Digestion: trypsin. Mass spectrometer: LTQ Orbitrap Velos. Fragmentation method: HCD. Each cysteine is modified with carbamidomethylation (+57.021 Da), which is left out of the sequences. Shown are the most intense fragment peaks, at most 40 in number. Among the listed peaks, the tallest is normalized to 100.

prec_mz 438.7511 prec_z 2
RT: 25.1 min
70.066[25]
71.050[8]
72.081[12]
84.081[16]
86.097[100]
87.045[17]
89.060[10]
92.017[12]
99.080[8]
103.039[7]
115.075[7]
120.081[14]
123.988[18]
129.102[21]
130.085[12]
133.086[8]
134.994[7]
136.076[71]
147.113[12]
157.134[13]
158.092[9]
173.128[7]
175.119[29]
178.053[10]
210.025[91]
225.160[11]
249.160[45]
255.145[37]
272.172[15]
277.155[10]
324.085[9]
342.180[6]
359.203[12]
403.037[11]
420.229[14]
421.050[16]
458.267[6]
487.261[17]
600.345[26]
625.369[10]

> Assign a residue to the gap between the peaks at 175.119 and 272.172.
The separation is 97.053, consistent with proline (P) at residue mass 97.053.

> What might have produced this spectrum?
  LYLQSPR (high, 99%)

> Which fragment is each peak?
y(1) (175.119), y(2) (272.172), y(3) (359.203), y(4) (487.261), y(5) (600.345), b(2) (277.155), y(1)-NH3 (158.092), y(2)-NH3 (255.145), y(3)-NH3 (342.180), a(2) (249.160), immonium P (70.066), immonium L/I (86.097), immonium Y (136.076)

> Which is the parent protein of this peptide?
Plakophilin-4 (Pkp4, Q68FH0), residues 1129 to 1135.